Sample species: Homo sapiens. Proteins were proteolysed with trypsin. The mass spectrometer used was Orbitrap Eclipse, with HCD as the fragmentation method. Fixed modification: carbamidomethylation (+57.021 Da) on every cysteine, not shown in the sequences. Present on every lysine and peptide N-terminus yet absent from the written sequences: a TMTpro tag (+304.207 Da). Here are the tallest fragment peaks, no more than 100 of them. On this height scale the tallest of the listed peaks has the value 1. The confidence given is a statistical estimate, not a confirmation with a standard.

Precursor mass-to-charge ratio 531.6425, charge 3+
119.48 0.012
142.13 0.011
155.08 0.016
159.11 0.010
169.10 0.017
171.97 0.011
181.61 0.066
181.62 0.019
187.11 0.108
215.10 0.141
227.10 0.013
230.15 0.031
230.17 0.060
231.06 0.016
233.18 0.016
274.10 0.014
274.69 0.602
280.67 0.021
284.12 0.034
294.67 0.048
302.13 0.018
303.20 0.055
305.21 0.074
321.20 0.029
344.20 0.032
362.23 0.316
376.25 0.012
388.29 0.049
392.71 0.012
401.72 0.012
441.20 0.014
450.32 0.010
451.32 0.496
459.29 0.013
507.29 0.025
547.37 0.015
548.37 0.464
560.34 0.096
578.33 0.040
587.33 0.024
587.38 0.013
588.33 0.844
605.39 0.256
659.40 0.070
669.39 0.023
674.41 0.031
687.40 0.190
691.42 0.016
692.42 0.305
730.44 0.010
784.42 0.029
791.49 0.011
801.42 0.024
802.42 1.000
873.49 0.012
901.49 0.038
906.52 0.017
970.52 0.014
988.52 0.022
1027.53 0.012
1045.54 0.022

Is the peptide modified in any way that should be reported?
None to report.

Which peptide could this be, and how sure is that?
GPEVDVSGPK, firm

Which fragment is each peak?
802.42: b5, 588.33: b3, 274.69: y2^2, 451.32: y1, 548.37: y2, 362.23: b1, 692.42: y4, 605.39: y3, 687.40: b4, 215.10: internal VD, 187.11: internal VS, 560.34: a3, 305.21: tag ion, 659.40: a4, 303.20: y3^2, 901.49: b6, 284.12: internal DVS-H2O, 674.41: y4-H2O, 784.42: b5-H2O, 669.39: b4-H2O, 988.52: b7, 1045.54: b8, 302.13: internal DVS, 169.10: internal VS-H2O, 906.52: y6, 155.08: internal GP, 441.20: internal PEVD, 970.52: b7-H2O, 587.38: y3-H2O, 227.10: internal PE, 459.29: b2, 873.49: a6, 1027.53: b8-H2O, 791.49: y5, 159.11: internal VS-CO

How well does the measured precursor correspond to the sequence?
Calc. m/z 531.6428, error -0.6 ppm.

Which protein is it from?
Neuroblast differentiation-associated protein AHNAK (AHNAK, Q09666), residues 3331 to 3340.

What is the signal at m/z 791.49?
Ion y5 is the peak at m/z 791.49: the last 5 residues (VSGPK), charge 1+.

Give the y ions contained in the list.
y1, y2, y3, y4, y5 and y6.